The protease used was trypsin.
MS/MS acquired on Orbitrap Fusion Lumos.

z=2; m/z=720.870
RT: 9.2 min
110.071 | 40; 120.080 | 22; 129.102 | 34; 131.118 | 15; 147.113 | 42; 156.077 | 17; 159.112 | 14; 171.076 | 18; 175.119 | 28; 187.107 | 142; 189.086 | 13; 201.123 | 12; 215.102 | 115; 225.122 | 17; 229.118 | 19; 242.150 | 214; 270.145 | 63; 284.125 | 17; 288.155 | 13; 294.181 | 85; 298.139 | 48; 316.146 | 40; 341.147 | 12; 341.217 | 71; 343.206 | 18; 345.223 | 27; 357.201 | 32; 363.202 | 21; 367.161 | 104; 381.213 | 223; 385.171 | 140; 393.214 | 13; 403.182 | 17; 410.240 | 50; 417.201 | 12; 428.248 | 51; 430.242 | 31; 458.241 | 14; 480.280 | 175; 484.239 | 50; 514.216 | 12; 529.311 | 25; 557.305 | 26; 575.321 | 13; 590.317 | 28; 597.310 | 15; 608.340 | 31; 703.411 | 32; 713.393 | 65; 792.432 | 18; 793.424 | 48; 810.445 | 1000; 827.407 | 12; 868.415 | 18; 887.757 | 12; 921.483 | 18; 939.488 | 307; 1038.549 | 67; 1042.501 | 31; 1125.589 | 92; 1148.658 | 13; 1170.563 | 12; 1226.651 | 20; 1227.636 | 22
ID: DVTSVEPPSVSPAR (confidence 0.99)
Modified residues: none | Calculated monoisotopic mass: 1439.7256 Da | Intensity explained: 65% | Bonds covered: 10 of 13 | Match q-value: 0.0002 | Measured neutral mass: 1439.725 Da
Ions assigned: internal-TS-H2O 171.08, y1 175.12, a2 187.11, internal-TS 189.09, internal-VT 201.12, b2 215.10, internal-VE 229.12, a3 288.16, b3-H2O 298.14, b3 316.15, y3 343.21, y7++ 357.20, internal-PPSV 381.21, b4-H2O 385.17, b4 403.18, internal-TSVE 417.20, y4 430.24, b5-H2O 484.24, y5 529.31, y7 713.39, y8-H2O 792.43, y8-NH3 793.42, y8 810.45, y9-H2O 921.48, y9 939.49, y10 1038.55, y11 1125.59